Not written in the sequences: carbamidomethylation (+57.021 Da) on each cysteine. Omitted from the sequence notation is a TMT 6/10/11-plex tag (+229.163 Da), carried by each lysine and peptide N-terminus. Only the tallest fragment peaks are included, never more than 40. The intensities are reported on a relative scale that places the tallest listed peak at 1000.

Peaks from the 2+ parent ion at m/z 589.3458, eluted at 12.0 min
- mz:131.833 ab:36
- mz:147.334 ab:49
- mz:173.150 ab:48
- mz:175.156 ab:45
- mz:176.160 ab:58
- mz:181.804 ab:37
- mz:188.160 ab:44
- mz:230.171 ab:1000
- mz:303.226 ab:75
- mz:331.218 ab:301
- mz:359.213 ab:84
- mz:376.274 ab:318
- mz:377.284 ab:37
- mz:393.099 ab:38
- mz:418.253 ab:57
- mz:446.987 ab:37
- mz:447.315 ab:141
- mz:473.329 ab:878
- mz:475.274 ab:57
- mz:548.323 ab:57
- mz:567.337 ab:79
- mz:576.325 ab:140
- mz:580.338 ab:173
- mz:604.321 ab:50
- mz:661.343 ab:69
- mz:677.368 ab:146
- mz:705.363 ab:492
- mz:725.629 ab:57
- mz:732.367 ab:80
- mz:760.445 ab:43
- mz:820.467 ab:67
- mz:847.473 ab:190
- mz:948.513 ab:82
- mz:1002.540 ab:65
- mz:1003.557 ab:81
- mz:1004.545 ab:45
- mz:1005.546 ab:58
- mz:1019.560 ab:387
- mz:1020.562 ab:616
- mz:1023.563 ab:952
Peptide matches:
  TSGTEPK (confidence 99%)
Mods: only the fixed ones
Precursor mass error: +1.2 ppm
Matched intensity: 54%
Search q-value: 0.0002
Measured neutral mass: 1176.677 Da
Fragment assignments: 376.274 y(1)+, 473.329 y(2)+, 760.445 y(5)+, 847.473 y(6)+, 331.218 b(1)+, 418.253 b(2)+, 475.274 b(3)+, 576.325 b(4)+, 705.363 b(5)+, 303.226 a(1)+, 548.323 a(4)+, 677.368 a(5)+, 580.338 precursor-H2O++, 230.171 tag ion

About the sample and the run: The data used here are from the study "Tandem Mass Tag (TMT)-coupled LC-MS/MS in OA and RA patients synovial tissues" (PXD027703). Taxonomy: Homo sapiens. Synovial tissue lysed in SDT buffer (SDS, Tris, DTT), trypsin digestion, TMT labelling, high pH reversed-phase fractionation into fractions, LC-MS/MS on Q Exactive. Sample conditions: run type: fraction series; material: synovial tissue; mixed groups: rheumatoid arthritis pools and osteoarthritis pools; extract: high pH reversed-phase peptide fraction. The protease here was trypsin. Run on Q Exactive, fragmented with HCD.